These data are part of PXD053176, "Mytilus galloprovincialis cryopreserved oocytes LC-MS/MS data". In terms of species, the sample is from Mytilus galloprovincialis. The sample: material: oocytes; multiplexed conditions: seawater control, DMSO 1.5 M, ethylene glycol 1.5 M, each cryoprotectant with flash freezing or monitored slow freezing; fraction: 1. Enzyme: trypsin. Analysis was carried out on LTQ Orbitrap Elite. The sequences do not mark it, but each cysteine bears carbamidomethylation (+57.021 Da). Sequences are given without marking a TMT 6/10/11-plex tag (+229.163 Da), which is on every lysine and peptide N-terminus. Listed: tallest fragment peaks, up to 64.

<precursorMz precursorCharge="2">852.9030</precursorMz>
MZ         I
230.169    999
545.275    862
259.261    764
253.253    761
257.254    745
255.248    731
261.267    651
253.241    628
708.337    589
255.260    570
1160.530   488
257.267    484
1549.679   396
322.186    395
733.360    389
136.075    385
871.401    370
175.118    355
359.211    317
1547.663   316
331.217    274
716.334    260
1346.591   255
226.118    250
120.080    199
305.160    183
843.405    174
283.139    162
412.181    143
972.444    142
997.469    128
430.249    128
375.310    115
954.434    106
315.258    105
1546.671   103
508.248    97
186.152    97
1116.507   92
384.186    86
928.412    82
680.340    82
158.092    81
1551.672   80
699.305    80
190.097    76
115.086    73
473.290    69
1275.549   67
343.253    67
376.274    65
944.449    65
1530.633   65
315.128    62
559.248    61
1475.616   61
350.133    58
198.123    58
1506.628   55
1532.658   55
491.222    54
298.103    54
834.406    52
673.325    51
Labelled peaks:
| m/z | ion |
|---|---|
| 175.12 | y1 |
| 322.19 | y2 |
| 508.25 | y4 |
| 733.36 | y6 |
| 834.41 | y7 |
| 997.47 | y8 |
| 1160.53 | y9 |
| 1275.55 | y10 |
| 1346.59 | y11 |
| 359.21 | b1 |
| 430.25 | b2 |
| 545.28 | b3 |
| 708.34 | b4 |
| 871.40 | b5 |
| 972.44 | b6 |
| 158.09 | y1-NH3 |
| 305.16 | y2-NH3 |
| 491.22 | y4-NH3 |
| 716.33 | y6-NH3 |
| 954.43 | b6-H2O |
| 331.22 | a1 |
| 680.34 | a4 |
| 843.41 | a5 |
| 944.45 | a6 |
| 283.14 | PQG internal |
| 315.13 | QGE internal |
| 350.13 | ADY internal |
| 384.19 | TPQG internal |
| 412.18 | PQGE internal |
| 559.25 | PQGEF internal |
| 120.08 | immonium F |
| 136.08 | immonium Y |
| 230.17 | intact tag |
Proposed peptides:
* EADYYTPQGEFR (very high, 99%)
Elemental formula: C74[13C]4H110N17[15N]O25; Precursor error: -4.7 ppm; Explained intensity: 51%; Protein match: Dolichyl-diphosphooligosaccharide--protein glycosyltransferase subunit STT3A (MGAL_10B015109, A0A8B6H044); Measured neutral mass: 1703.791 Da; Order not fixed by the main ion series: P7-Q8, G9-E10